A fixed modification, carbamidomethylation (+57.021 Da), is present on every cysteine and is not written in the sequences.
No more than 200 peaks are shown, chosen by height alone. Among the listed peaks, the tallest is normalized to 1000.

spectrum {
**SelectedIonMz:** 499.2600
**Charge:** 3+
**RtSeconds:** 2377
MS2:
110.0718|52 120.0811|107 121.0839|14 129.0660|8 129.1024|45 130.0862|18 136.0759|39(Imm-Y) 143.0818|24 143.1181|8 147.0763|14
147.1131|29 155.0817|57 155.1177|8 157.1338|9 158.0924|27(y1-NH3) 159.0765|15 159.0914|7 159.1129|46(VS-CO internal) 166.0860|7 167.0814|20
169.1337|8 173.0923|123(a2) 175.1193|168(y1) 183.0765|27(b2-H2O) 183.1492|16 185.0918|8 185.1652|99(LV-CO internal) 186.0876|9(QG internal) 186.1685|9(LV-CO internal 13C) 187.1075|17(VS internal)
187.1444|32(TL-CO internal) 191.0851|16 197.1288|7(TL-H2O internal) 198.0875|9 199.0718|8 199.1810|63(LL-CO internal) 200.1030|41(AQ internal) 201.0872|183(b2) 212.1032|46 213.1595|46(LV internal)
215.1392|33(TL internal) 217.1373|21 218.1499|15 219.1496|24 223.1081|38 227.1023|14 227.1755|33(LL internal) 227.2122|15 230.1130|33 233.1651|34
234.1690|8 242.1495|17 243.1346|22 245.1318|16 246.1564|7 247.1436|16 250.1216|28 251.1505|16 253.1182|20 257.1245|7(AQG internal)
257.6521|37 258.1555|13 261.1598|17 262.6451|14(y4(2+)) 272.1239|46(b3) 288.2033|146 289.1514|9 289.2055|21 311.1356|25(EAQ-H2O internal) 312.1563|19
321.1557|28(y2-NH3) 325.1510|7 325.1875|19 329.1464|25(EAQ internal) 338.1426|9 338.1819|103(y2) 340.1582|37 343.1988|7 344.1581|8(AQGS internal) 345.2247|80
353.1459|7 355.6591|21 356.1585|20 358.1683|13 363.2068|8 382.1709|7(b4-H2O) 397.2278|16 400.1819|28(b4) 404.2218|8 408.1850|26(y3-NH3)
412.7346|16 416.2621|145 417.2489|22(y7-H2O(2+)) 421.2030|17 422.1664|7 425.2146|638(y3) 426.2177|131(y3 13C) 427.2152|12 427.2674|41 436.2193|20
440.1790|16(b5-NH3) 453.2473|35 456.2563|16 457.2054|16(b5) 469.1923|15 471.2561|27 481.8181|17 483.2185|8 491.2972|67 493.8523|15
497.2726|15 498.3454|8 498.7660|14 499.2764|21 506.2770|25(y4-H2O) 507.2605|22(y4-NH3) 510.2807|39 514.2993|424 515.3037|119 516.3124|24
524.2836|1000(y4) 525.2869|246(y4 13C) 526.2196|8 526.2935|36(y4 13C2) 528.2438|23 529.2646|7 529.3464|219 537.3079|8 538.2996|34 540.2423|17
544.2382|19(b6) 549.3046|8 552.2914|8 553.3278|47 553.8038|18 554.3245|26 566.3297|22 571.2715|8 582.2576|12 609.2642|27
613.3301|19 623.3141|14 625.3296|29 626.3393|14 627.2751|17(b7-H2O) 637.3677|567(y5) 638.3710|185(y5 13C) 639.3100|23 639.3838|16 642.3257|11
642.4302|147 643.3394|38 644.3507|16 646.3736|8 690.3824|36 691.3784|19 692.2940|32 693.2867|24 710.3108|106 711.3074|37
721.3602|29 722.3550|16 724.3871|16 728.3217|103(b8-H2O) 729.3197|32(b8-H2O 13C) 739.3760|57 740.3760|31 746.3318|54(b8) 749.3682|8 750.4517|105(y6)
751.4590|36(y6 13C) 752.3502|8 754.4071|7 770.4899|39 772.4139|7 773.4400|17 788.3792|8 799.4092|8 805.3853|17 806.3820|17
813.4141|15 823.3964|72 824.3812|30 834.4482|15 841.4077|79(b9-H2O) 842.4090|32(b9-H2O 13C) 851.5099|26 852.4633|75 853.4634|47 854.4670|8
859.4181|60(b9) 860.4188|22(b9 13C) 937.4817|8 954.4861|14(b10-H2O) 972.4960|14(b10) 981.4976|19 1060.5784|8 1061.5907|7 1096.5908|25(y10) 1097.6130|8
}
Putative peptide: AEAQGSTTLLVSYR, fairly high, 90%
Modifications: none; Elemental formula: C64H106N18O23; Calculated monoisotopic mass: 1494.7678 Da; Precursor mass error: -6.4 ppm; Share of listed intensity explained: 53%; From protein: Nuclear pore membrane glycoprotein 210 (NUP210, Q8TEM1); Protein positions: 612-625; Protein's organism: Homo sapiens; Measured neutral mass: 1494.758 Da; Stretches of unproven order: A1-E2

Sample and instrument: The sample originates from Homo sapiens. The peptides come from proteins digested with trypsin. Ions fragmented via HCD.